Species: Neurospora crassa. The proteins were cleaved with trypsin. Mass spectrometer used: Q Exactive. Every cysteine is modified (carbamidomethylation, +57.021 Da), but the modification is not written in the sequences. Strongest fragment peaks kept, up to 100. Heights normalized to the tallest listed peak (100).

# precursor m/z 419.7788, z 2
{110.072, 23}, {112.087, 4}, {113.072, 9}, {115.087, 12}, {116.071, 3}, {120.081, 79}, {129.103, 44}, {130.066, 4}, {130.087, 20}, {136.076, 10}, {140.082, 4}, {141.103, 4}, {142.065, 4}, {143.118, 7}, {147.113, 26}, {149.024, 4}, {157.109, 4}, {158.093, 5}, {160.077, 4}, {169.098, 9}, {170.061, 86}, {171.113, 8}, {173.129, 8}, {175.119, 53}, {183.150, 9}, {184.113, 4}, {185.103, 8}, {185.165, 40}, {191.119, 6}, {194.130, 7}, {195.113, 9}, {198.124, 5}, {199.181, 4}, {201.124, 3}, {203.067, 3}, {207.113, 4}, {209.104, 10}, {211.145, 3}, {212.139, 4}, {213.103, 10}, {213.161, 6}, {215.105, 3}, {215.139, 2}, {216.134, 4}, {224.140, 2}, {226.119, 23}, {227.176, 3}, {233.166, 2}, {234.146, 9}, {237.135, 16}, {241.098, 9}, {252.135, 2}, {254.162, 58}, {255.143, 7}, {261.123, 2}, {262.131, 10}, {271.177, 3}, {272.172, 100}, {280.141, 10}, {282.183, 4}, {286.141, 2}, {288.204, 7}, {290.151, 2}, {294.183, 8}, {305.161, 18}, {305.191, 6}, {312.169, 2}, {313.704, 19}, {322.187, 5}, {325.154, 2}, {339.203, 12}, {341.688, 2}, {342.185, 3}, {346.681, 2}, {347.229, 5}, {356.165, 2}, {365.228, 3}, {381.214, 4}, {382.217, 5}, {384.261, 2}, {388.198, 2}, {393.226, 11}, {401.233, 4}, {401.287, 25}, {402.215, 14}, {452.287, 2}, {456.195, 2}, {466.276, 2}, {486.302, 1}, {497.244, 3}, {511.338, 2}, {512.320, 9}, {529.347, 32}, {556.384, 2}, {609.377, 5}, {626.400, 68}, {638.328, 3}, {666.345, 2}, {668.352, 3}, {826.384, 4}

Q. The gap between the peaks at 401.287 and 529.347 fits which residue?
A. Spacing 128.060 -> glutamine (Q), residue mass 128.059.

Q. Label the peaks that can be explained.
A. 175.119 (y1), 288.204 (y2), 401.287 (y3), 529.347 (y4), 626.400 (y5), 313.704 (y5^2), 213.161 (b2), 157.109 (y1-H2O), 158.093 (y1-NH3), 271.177 (y2-NH3), 384.261 (y3-NH3), 511.338 (y4-H2O), 512.320 (y4-NH3), 609.377 (y5-NH3), 305.191 (y5-NH3^2), 185.165 (a2), 339.203 (internal LPQ), 452.287 (internal LPQI), 112.087 (imm R-NH3)

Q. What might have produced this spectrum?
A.
1) VLPQIIR (prob. 99%)

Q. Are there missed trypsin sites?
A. None.

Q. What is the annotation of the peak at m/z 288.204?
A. The peak at m/z 288.204 is the ion y2, which here means the last 2 residues (IR), charge 1+.

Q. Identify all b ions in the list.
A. b2.